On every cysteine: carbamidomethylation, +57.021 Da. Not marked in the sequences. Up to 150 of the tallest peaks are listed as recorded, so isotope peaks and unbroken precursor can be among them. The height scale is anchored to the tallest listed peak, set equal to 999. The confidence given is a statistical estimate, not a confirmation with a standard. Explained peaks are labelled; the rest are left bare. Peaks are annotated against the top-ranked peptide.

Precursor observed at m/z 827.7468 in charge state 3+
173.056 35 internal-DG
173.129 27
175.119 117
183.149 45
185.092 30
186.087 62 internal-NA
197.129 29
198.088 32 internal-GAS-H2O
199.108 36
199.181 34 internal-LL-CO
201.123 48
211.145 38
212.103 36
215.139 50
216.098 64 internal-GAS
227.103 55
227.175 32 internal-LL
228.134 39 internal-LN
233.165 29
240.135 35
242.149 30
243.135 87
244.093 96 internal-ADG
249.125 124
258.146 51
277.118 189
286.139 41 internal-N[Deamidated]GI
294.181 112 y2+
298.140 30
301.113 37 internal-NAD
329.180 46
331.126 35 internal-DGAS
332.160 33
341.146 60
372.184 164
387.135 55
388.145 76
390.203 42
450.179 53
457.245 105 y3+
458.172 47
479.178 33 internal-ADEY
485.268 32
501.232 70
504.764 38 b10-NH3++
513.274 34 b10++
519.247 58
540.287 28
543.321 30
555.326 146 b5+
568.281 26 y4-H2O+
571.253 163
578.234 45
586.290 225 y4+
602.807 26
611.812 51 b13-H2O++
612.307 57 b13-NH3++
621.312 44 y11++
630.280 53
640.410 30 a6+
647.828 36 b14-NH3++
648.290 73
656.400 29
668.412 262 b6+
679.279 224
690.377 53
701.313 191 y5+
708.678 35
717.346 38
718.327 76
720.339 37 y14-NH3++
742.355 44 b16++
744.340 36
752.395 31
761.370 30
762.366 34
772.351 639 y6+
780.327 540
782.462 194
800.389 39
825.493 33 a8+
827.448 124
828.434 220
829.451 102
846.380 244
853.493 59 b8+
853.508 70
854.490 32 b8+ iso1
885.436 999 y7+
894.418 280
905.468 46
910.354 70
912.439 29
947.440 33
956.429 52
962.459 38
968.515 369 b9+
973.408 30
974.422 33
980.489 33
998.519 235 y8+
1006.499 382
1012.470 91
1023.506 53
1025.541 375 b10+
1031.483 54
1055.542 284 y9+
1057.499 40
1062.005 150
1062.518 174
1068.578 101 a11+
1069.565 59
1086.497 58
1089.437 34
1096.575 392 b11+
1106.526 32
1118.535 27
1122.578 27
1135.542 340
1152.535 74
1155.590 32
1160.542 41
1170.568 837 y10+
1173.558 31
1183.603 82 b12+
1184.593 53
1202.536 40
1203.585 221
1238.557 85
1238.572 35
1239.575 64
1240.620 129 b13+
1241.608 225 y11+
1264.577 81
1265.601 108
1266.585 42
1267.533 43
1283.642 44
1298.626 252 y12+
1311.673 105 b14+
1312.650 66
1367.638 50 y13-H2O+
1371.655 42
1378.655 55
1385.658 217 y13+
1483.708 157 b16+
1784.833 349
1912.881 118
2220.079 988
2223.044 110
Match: DRLGLLNADGASGAN[Deamidated]GIIADEYFK (secure)
Chemical formula: C108H169N29O38
Mass error: +0.1 ppm
Explained intensity: 45%
Backbone bonds with an ion: 17 of 23
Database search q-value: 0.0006
Source protein: Carboxylic ester hydrolase (ces2a, Q08BF1)
Residues: 371-394
Observed mass: 2480.219 Da
Order taken from the database: D1-L5, N7-A8, F23-K24

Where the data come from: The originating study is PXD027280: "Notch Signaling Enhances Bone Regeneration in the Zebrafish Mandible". Organism(s): Danio rerio. Homogenized mandible tissue protein (200 µg) digested by FASP with LysC and trypsin, C18 desalted; nanoUPLC 180 min reversed-phase gradient on Q Exactive HF, positive ESI, Top15 data-dependent HCD. Conditions of this sample: material: regenerating mandible tissue. The protein sample was treated with trypsin for digestion. MS instrument: Q Exactive HF. Peaks come from MaxQuant's processed lists, in which most multiply charged fragments are given as 1+.